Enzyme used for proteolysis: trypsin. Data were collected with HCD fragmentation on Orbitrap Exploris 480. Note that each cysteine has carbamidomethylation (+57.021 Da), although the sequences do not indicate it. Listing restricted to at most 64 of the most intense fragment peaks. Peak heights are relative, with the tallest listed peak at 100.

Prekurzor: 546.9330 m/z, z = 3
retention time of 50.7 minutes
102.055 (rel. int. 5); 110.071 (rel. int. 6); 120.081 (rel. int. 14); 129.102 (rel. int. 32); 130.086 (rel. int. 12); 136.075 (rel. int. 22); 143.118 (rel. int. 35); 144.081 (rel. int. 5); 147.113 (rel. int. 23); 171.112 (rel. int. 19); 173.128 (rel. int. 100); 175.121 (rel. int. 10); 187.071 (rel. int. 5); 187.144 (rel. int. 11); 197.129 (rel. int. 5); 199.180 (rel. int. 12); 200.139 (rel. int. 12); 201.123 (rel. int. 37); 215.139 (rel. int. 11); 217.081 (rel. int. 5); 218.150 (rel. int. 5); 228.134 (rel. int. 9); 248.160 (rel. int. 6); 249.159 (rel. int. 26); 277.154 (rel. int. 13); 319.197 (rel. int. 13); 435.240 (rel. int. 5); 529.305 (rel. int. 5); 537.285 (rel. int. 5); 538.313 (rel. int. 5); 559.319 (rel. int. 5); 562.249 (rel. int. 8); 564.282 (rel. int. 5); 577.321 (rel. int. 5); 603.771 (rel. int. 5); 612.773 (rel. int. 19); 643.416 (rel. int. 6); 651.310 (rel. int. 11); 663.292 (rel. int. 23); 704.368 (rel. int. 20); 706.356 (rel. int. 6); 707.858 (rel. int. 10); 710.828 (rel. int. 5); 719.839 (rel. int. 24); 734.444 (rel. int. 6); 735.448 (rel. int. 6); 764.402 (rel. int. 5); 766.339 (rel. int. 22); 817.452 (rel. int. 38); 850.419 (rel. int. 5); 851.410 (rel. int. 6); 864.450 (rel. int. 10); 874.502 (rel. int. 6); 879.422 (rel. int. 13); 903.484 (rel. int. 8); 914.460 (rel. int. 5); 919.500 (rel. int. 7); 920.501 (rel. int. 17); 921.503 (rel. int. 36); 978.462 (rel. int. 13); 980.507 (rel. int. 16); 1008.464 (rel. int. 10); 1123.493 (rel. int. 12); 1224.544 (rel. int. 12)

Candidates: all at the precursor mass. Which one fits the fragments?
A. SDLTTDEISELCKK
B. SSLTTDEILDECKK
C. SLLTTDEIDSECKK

Answer: C, SLLTTDEIDSECKK. Ion matches (b and y): 3 for A, 3 for B and 14 for C.

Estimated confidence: near certain, 99%
Labelled peaks: immonium E (102.055); y1-H2O (129.102); y1-NH3 (130.086); y1 (147.113); a2 (173.128); b2 (201.123); y3 (435.240); y9++ (562.249); y4 (564.282); y10-H2O++ (603.771); y10++ (612.773); y5 (651.310); y11++ (663.292); y12-H2O++ (710.828); y12++ (719.839); y6 (766.339); y7 (879.422); y8 (1008.464); y9 (1123.493); y10 (1224.544)